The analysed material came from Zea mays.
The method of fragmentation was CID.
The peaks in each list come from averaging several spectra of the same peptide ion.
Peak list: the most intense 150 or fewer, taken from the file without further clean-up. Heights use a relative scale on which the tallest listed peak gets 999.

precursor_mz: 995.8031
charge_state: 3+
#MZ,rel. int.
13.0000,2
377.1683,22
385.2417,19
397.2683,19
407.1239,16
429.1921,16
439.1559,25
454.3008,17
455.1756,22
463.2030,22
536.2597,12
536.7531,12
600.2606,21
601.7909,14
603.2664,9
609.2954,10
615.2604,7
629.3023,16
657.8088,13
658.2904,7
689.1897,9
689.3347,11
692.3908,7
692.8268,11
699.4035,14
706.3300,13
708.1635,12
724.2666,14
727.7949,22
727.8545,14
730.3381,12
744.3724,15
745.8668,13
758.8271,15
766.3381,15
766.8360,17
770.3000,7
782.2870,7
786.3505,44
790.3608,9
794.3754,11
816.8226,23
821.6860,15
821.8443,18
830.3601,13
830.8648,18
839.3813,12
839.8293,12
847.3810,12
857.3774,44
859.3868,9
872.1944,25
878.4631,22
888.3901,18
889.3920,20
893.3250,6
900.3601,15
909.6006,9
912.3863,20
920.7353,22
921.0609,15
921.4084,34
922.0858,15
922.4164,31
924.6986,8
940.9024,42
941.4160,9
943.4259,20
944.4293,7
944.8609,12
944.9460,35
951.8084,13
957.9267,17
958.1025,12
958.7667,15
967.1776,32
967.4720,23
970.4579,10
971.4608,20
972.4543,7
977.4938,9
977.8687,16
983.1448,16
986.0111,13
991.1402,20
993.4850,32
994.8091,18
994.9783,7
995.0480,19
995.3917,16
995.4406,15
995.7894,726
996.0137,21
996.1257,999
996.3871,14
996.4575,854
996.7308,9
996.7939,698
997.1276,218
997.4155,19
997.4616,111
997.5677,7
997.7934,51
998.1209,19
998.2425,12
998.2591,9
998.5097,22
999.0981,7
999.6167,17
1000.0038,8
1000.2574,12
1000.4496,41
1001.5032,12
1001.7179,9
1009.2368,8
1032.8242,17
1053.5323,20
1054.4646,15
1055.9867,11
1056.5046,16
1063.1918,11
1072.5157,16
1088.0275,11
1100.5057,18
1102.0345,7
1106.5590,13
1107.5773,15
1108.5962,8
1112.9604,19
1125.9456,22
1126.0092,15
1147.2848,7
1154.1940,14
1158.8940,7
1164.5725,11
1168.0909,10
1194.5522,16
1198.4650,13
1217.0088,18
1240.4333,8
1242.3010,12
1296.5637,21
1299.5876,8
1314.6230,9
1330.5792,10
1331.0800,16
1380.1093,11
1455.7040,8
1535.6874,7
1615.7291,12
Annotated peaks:
m/z 463.2030: y5+
m/z 600.2606: y6+
m/z 786.3505: y7+
m/z 857.3774: y8+
m/z 429.1921: y8++
m/z 970.4579: y9+
m/z 536.2597: y10++
m/z 629.3023: y11++
m/z 1314.6230: y12+
m/z 657.8088: y12++
m/z 766.3381: y14++
m/z 830.3601: y15++
m/z 1054.4646: y19++
m/z 1330.5792: y25++
m/z 1380.1093: y26++
m/z 958.1025: y27+++
m/z 397.2683: b4+
m/z 454.3008: b5+
m/z 692.3908: b7+
m/z 878.4631: b9+
m/z 993.4850: b10+
m/z 1106.5590: b11+
m/z 727.8545: b14++
m/z 957.9267: b18++
m/z 1100.5057: b21++
m/z 839.3813: y8-H2O+
m/z 1053.5323: y10-H2O+
m/z 1296.5637: y12-H2O+
m/z 821.8443: y15-NH3++
m/z 1055.9867: b20-H2O++
m/z 1056.5046: b20-NH3++
m/z 995.7894: p+++
m/z 439.1559: int. HADD
m/z 536.7531: y10++ 13C
m/z 766.8360: y14++ 13C
m/z 830.8648: y15++ 13C
m/z 996.1257: p+++ 13C
m/z 996.4575: p+++ 13C2
m/z 996.7939: p+++ 13C3
m/z 1107.5773: b11+ 13C
m/z 1108.5962: b11+ 13C2
m/z 1331.0800: y25++ 13C
Hits:
* ILVAGTHADDIGYQC[+57.0215]GGWTIAWHGDSGK	secure, 99%
Monoisotopic mass: 2984.3875 Da; Matched intensity: 67%; Bond coverage: 19 of 27; Order not fixed by the main ion series: T6-H7, A8-D9, G12-Y13, C15-G16, G24-K28